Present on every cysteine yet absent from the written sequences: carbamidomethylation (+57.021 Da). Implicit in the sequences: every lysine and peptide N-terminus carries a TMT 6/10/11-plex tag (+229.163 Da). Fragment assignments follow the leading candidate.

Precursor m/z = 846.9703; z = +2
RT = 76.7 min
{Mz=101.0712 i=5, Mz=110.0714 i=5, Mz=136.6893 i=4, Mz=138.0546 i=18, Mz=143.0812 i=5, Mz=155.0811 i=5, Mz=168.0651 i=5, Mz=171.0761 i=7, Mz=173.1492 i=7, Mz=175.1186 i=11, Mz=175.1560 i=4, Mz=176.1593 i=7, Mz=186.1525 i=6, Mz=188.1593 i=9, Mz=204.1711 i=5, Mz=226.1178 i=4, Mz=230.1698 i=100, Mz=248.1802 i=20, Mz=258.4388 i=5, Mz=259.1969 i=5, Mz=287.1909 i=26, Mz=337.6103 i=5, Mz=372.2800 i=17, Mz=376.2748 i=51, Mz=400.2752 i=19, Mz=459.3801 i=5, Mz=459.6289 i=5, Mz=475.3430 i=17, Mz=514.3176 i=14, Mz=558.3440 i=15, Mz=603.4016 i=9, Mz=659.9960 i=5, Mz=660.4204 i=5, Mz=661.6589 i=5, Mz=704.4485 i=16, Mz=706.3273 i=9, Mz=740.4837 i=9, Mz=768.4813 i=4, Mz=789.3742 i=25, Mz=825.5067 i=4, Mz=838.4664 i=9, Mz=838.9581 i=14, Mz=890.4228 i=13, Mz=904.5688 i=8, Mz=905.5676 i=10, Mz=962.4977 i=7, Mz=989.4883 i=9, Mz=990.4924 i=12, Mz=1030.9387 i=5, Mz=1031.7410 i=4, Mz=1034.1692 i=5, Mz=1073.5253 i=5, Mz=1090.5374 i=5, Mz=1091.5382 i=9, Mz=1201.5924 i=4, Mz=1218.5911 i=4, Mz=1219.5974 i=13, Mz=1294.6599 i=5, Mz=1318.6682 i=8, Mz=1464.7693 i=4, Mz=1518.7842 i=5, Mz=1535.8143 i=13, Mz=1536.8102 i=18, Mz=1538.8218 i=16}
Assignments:
  376.2748 y1 +K
  475.3430 y2 +V
  603.4016 y3 +Q
  704.4485 y4 +T
  904.5688 y6 +TV
  287.1909 b1 +G
  400.2752 b2 +L
  514.3176 b3 +N
  789.3742 b5 +CD
  890.4228 b6 +T
  989.4883 b7 +V
  1090.5374 b8 +T
  1218.5911 b9 +Q
  259.1969 a1
  372.2800 a2
  101.0712 imm Q
  230.1698 cleaved tag
Candidate sequences:
1. GLNCDTVTQVK	0.99
PTMs: only the fixed ones; Elemental formula: C66[13C]8H127N17[15N]2O23S; Calculated monoisotopic mass: 1691.9282 Da; Precursor error: -1.3 ppm; Cleavages seen: 9 of 10

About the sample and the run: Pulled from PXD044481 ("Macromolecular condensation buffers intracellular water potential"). The sample analysed here came from Mus musculus. Recorded for this sample: material: primary lung fibroblasts; tmt channels: control, hypoosmotic, hyperosmotic, low temperature, high temperature (duplicates) mixed in one run. Proteins were proteolysed with trypsin. Setup: Q Exactive, HCD.